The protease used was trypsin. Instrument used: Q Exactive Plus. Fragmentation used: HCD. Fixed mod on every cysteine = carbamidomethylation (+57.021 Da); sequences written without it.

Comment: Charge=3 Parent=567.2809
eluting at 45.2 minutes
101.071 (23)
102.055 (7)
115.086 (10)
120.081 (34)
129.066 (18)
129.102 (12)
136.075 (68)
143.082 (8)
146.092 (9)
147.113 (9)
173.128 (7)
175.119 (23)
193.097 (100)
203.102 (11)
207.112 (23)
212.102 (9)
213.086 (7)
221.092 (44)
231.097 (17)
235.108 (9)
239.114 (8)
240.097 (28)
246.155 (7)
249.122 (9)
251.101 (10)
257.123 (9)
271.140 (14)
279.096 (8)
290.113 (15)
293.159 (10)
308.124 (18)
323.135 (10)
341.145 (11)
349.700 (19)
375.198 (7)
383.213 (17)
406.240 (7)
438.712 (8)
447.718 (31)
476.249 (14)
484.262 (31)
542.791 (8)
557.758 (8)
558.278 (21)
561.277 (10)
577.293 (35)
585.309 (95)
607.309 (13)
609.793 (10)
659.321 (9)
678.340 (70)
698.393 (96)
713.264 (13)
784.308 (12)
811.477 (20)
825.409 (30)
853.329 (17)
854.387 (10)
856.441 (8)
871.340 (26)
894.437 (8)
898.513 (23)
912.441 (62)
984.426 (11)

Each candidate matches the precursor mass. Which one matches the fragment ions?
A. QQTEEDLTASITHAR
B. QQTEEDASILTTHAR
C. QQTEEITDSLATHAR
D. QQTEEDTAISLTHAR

Final answer: B, QQTEEDASILTTHAR. A count of matched b and y ions gives 7 for A, 14 for B, 7 for C and 7 for D.

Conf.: 99%
Fragment assignments:
* 101.07 = a1
* 102.06 = imm E
* 175.12 = y1
* 239.11 = b2-H2O
* 240.10 = b2-NH3
* 246.16 = y2
* 257.12 = b2
* 293.16 = y5^2+
* 341.15 = b3-NH3
* 349.70 = y6^2+
* 383.21 = y3
* 406.24 = y7^2+
* 484.26 = y4
* 542.79 = y10^2+
* 561.28 = p-H2O^3+
* 585.31 = y5
* 607.31 = y11^2+
* 698.39 = y6
* 713.26 = b6-H2O
* 784.31 = b7-H2O
* 811.48 = y7
* 871.34 = b8-H2O
* 898.51 = y8
* 984.43 = b9-H2O